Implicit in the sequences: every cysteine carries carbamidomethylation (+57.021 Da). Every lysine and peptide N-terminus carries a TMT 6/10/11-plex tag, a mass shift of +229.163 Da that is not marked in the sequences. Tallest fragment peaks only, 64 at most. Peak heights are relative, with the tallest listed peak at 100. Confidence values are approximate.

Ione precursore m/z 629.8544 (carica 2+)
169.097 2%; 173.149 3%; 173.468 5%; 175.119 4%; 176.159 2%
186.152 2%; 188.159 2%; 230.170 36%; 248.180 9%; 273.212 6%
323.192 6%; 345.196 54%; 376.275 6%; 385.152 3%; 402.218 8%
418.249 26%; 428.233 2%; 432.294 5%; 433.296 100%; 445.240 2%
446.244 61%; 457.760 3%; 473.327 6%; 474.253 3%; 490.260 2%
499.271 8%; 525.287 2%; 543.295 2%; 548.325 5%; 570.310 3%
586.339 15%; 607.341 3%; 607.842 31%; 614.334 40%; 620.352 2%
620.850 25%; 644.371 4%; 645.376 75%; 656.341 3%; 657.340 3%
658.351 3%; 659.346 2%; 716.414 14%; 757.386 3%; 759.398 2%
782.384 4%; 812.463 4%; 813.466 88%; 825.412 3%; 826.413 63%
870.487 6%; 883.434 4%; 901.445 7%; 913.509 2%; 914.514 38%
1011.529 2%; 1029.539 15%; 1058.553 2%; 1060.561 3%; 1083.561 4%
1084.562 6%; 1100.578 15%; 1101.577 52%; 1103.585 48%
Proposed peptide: DTPAPDGK
Estimated confidence: 99%
PTMs: only the fixed ones
Calculated monoisotopic mass: 1257.6971 Da
Intensity explained: 69%
Cleavages seen: 7 of 7
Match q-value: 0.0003
Source protein: Succinate dehydrogenase [ubiquinone] iron-sulfur subunit, mitochondrial (CTHT_0054850, G0SBU7)
Organism: Chaetomium thermophilum
Measured neutral mass: 1257.694 Da
Order not shown by the fragments: none
Fragment annotation:
| m/z | ion |
|---|---|
| 376.275 | y1 |
| 433.296 | y2 |
| 548.325 | y3 |
| 645.376 | y4 |
| 323.192 | y4++ |
| 716.414 | y5 |
| 813.466 | y6 |
| 914.514 | y7 |
| 457.760 | y7++ |
| 345.196 | b1 |
| 446.244 | b2 |
| 543.295 | b3 |
| 614.334 | b4 |
| 826.413 | b6 |
| 883.434 | b7 |
| 428.233 | b2-H2O |
| 525.287 | b3-H2O |
| 418.249 | a2 |
| 586.339 | a4 |
| 620.850 | prec-H2O++ |
| 169.097 | int. PA |
| 230.170 | intact tag |

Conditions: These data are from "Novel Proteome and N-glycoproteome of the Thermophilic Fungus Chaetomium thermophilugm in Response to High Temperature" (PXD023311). Material from Thermochaetoides thermophila was analysed. Sample details: strain: CGMCC 3.17990; material: mycelium; medium: CCM medium; time: 3 days growth; temperature: 30, 50 and 55 °C mixed in one TMT set; fraction: 4. Protein cleavage by trypsin. Mass spectrometer Q Exactive Plus, fragmentation HCD.